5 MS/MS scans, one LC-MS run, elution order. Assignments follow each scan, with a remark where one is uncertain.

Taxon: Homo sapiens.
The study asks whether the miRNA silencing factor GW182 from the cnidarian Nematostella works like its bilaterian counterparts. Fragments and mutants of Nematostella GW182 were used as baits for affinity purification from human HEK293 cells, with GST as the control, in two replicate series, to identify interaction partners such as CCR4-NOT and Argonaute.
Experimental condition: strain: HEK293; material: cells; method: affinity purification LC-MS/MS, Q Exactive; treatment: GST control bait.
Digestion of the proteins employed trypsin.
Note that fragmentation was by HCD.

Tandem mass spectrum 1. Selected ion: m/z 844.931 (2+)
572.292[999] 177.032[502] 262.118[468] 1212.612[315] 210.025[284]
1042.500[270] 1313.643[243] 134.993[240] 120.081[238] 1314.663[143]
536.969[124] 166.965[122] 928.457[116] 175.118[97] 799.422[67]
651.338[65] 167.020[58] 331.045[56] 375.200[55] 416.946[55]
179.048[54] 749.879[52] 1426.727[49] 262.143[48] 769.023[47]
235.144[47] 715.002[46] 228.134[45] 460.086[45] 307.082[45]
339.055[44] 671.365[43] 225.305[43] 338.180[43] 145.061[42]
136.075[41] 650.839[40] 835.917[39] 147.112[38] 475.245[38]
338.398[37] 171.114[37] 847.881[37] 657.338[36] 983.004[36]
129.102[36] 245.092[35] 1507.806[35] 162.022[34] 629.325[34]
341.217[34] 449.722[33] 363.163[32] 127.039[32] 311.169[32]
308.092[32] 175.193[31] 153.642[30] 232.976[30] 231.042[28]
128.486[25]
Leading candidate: FNLTGLNEQVPHYR via the M+1 peak
Estimated probability: 90%
Also possible: none
From protein: Casein kinase II subunit beta (CSNK2B, P67870)
Assigned peaks: 572.292: y4; 262.118: b2; 1212.612: y10; 1042.500: y8; 1313.643: y11; 120.081: imm. F; 928.457: y7; 175.118: y1; 799.422: y6; 375.200: b3; 1426.727: y12; 228.134: internal NL; 671.365: y5; 338.180: y2; 136.075: imm. Y; 835.917: prec-NH3^2; 475.245: y3; 171.114: internal GL; 657.338: y11^2; 245.092: b2-NH3; 629.325: b6-NH3

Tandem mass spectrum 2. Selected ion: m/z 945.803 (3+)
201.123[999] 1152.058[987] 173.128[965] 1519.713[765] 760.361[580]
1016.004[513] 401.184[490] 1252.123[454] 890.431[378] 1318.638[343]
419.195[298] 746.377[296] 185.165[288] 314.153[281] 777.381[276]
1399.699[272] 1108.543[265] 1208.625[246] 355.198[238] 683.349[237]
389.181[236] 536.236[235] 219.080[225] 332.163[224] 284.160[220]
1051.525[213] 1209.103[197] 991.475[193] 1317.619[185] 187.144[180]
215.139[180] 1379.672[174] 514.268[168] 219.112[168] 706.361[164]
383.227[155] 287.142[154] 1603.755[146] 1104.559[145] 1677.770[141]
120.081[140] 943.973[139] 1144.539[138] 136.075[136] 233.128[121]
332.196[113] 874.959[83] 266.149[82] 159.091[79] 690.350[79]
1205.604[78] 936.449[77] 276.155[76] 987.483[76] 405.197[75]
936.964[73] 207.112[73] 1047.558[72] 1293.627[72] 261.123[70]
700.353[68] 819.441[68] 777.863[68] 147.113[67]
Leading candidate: SLMSISNAGSGLLSHSSTLTGSPIMEEK via the M+1 peak
Estimated probability: 90%
Also possible: none
From protein: Angiomotin (AMOT, Q4VCS5)
Assigned peaks: 201.123: b2; 1152.058: y23^2; 173.128: a2; 1016.004: y20^2; 401.184: b4-H2O; 1252.123: y25^2; 890.431: y8; 419.195: b4; 746.377: y6; 314.153: b3-H2O; 1108.543: y22^2; 355.198: internal GSPI; 536.236: y4; 219.080: internal MS; 332.163: b3; 1051.525: y21^2; 991.475: y9; 187.144: internal TL-CO; 215.139: internal TL; 1379.672: y13; 514.268: b5-H2O; 1603.755: y15; 1104.559: y10; 943.973: y18^2; 1205.604: y11; 276.155: y2; 987.483: y19^2; 405.197: y3; 147.113: y1

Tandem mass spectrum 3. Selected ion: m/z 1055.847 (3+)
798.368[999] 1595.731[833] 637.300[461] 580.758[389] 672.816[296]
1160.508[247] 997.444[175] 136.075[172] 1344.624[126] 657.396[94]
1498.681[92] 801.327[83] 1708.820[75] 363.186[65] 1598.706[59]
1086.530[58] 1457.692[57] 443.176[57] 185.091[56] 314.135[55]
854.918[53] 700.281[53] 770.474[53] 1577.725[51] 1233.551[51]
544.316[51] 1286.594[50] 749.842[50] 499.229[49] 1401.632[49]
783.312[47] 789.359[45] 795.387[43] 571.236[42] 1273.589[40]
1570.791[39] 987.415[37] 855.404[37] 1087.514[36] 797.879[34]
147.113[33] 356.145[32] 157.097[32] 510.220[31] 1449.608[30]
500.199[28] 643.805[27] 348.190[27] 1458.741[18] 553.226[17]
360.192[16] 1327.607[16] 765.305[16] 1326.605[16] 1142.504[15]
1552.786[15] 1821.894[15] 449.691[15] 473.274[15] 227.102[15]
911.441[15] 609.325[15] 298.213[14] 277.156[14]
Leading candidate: SPEEGAETPVYLALLPPDAEGPHGQ[+0.9840]FVSEK
Estimated probability: 60%
Also possible: PSEEGAETPVYLALLPPDAEGPHGQ[+0.9840]FVSEK [35%]
Assigned peaks for the first candidate: 798.368: y15^2; 1595.731: y15; 1160.508: b11; 997.444: b10; 136.075: imm. Y; 1344.624: b13; 657.396: internal PVYLAL; 1498.681: y14; 801.327: b8; 1708.820: y16; 363.186: y3; 1086.530: y10; 1457.692: b14; 443.176: b4; 185.091: b2; 314.135: b3; 854.918: y16^2; 700.281: b7; 1577.725: y15-H2O; 544.316: internal PVYLA; 1286.594: y12; 749.842: y14^2; 1401.632: y13; 783.312: b8-H2O; 789.359: y15-H2O^2; 795.387: y7; 571.236: b6; 1273.589: b12; 1570.791: b15; 147.113: y1; 356.145: internal PEE; 157.097: a2; 510.220: internal PPDAE; 500.199: b5; 643.805: y12^2; 348.190: internal YLA; 553.226: b6-H2O; 360.192: internal PVY; 1327.607: b13-H2O isotope; 1326.605: b13-H2O; 1142.504: b11-H2O; 1552.786: b15-H2O; 1821.894: y17; 473.274: internal PVYL; 227.102: internal PE; 911.441: y17^2; 609.325: y5; 298.213: internal LAL; 277.156: internal YL

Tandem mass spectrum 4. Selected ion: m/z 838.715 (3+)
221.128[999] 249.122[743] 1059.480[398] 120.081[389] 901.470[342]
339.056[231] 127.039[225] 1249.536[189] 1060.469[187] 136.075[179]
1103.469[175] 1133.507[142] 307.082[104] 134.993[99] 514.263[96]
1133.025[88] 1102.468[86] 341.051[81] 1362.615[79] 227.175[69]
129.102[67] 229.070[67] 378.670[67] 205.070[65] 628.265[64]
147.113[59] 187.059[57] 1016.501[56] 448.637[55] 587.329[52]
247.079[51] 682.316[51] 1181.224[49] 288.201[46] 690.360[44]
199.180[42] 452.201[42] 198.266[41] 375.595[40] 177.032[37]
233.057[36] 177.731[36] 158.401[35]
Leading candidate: TFFPEYTHQLFGDDETAFGYK via the M+1 peak
Estimated probability: 90%
Also possible: none
From protein: Histone acetyltransferase type B catalytic subunit (HAT1, O14929)
Assigned peaks: 221.128: a2; 249.122: b2; 1059.480: y18^2; 120.081: imm. F; 1249.536: y11; 136.075: imm. Y; 1103.469: y10 isotope; 1133.507: b9-H2O; 514.263: y4; 1133.025: y19^2; 1102.468: y10; 1362.615: y12; 129.102: y1-H2O; 147.113: y1

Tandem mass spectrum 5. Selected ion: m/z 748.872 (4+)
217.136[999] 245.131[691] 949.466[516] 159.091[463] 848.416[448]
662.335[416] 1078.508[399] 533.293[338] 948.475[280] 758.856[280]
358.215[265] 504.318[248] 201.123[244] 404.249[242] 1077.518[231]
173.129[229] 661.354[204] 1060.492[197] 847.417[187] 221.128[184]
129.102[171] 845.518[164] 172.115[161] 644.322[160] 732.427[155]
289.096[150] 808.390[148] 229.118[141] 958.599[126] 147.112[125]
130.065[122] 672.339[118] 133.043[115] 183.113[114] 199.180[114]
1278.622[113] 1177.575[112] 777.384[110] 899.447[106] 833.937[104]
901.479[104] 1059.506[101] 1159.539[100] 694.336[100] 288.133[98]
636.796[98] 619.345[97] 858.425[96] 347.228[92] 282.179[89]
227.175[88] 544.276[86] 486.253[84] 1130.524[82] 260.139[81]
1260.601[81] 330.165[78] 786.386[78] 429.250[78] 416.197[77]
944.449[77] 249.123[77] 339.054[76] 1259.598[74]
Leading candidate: MLLADQGQSWKEEVVTVETWQ[+0.9840]EGSLK
Estimated probability: 95%
Also possible: none
From protein: Glutathione S-transferase P (GSTP1, P09211)
Assigned peaks: 217.136: a2; 245.131: b2; 949.466: y8; 159.091: imm. W; 848.416: y7; 662.335: y6; 1078.508: y9; 533.293: y5; 758.856: b13^2; 358.215: b3; 201.123: internal VT; 404.249: y4; 173.129: internal VT-CO; 1060.492: y9-H2O; 129.102: y1-H2O; 644.322: y6-H2O; 808.390: b14^2; 229.118: internal EV; 147.112: y1; 672.339: b6; 183.113: internal VT-H2O; 199.180: internal LL-CO; 1278.622: y11; 1177.575: y10; 899.447: b16-H2O^2; 694.336: b12^2; 288.133: internal TW; 347.228: y3; 227.175: internal LL; 544.276: b5; 486.253: internal KEEV; 1130.524: b10; 260.139: internal TW-CO; 1260.601: y11-H2O; 330.165: internal TVE; 429.250: b4; 416.197: y7-NH3^2; 944.449: b9